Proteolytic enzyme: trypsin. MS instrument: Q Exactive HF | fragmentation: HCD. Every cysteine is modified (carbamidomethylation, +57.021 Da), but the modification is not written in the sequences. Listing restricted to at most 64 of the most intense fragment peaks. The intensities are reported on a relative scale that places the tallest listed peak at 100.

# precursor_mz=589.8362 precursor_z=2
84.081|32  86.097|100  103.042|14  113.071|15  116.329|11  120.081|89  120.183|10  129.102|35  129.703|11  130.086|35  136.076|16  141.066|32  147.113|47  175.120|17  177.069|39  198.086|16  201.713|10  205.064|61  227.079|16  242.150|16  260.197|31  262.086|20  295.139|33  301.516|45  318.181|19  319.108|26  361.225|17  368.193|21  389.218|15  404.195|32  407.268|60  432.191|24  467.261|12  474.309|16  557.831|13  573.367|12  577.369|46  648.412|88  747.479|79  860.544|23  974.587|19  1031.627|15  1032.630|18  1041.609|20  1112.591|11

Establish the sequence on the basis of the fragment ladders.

Precursor record: m/z 589.8362 | charge 2+ | neutral mass 1177.658 Da.

y fragments, read from the C-terminus, starting with one water and one proton (19.018):
y1 147.113: +128.095 = K
y2 260.197: +113.084 = L/I
y3 407.268: +147.071 = F
y5 577.369: +170.101 = a gap consistent with A + V, or G + L/I
y6 648.412: +71.043 = A
y7 747.479: +99.067 = V
y ion 1031.627: +284.148 = a gap consistent with Q + R
How far from the last y ion to MH+? 147.04 = M(+15.99)

b series, read from the N-terminus, starting from a proton (1.007):
b2 205.064: +204.057 = a gap consistent with G + M(+15.99)
b3 262.086: +57.022 = G
b4 319.108: +57.022 = G
b5 432.191: +113.083 = L/I

Across the two ladders, b 205.064 to the complement of y 1031.627: 57.02 = G

Reading, N- to C-terminus: M(ox)GGGLVA[gap 170.101]FLK (unresolved stretches are given as masses). Each L may be isoleucine.

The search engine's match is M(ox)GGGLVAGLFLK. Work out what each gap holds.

- GL: calculated 170.106, observed 170.101
Calculated mass 1177.653 Da; observed 1177.658 Da.

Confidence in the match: very strong, 99%
Marked peaks:
immonium K-NH3 84.081
immonium L/I 86.097
immonium F 120.081
y1-H2O 129.102
y1-NH3 130.086
b2-CH4SO 141.066
y1 147.113
a2 177.069
b3-CH4SO 198.086
b2 205.064
int(AGL) 242.150
y2 260.197
b3 262.086
int(GLF) 318.181
b4 319.108
b5-CH4SO 368.193
int(AGLF) 389.218
a5 404.195
y3 407.268
b5 432.191
b6-CH4SO 467.261
precursor-CH4SO++ 557.831
y5 577.369
y6 648.412
y7 747.479
y11 1031.627
y11 iso1 1032.630